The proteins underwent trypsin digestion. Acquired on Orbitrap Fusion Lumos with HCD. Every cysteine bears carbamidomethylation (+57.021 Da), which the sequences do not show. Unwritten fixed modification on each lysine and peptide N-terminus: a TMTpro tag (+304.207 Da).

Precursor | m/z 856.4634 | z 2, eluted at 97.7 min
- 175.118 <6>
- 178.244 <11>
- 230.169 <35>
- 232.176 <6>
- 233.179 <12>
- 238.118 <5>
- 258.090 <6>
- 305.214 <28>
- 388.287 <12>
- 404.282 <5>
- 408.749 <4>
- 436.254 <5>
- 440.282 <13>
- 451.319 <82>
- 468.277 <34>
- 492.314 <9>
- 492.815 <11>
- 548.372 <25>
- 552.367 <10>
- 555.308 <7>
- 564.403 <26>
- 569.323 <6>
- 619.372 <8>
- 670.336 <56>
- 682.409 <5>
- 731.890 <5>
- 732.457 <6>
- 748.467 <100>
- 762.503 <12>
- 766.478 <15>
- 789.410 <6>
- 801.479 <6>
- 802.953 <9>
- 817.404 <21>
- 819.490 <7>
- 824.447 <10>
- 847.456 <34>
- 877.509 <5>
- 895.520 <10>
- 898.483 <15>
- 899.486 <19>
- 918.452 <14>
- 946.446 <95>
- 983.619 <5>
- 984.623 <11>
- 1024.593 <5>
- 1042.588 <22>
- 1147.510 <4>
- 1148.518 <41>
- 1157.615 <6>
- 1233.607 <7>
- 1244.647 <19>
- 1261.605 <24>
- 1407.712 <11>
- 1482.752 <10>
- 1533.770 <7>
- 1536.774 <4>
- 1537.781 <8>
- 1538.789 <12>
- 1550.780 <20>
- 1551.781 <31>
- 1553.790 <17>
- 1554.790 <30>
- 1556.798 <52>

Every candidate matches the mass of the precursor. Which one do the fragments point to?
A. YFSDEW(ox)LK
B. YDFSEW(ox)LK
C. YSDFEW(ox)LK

The answer is YSDFEW(ox)LK, option C. Count of matched b and y ions: 10 for A, 10 for B and 14 for C.

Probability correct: 90%
Ion assignments: y(1) (451.32); y(2) (564.40); y(3) (766.48); y(4) (895.52); y(5) (1042.59); y(6) (1157.62); y(7) (1244.65); b(1) (468.28); b(2) (555.31); b(3) (670.34); b(4) (817.40); b(5) (946.45); b(6) (1148.52); b(7) (1261.61); y(3)-18 (748.47); y(4)-18 (877.51); a(1) (440.28); a(4) (789.41); a(5) (918.45); a(7) (1233.61); prec-18^2+ (847.46); tag ion (305.21)